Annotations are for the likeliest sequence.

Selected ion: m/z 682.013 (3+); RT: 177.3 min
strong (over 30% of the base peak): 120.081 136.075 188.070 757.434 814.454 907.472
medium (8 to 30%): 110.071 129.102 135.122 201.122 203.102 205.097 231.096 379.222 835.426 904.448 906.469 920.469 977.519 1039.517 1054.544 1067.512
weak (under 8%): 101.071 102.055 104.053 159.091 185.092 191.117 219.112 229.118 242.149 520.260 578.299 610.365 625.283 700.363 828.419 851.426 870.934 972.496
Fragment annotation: 205.10 y1, 757.43 y6, 379.22 y6 2+, 814.45 y7, 977.52 y8, 907.47 y15 2+, 231.10 b2, 700.36 b6, 904.45 b8, 1067.51 b9, 870.93 b15 2+, 920.47 b16 2+, 203.10 a2, 1039.52 a9, 191.12 internal-AF-CO, 219.11 internal-AF, 102.06 immonium E, 120.08 immonium F, 136.08 immonium Y, 159.09 immonium W
Candidate: TELERAFGYYGPLRSVW
Match confidence: 99%
Mods: none
Elemental formula: C96H138N24O26
Monoisotopic mass: 2043.0214 Da
Matched intensity: 70%
Backbone bonds with an ion: 8 of 16
Protein match: Serine/arginine-rich splicing factor 3 (SRSF3, P84103)
Taxon: Homo sapiens
Neutral mass: 2043.017 Da
Residues the ladder does not order: T1-E2, L3-A6, F7-G8, P12-S15

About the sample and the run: Organism(s): Homo sapiens. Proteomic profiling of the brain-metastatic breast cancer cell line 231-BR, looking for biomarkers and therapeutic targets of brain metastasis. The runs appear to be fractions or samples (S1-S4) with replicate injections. Fragmentation | HCD.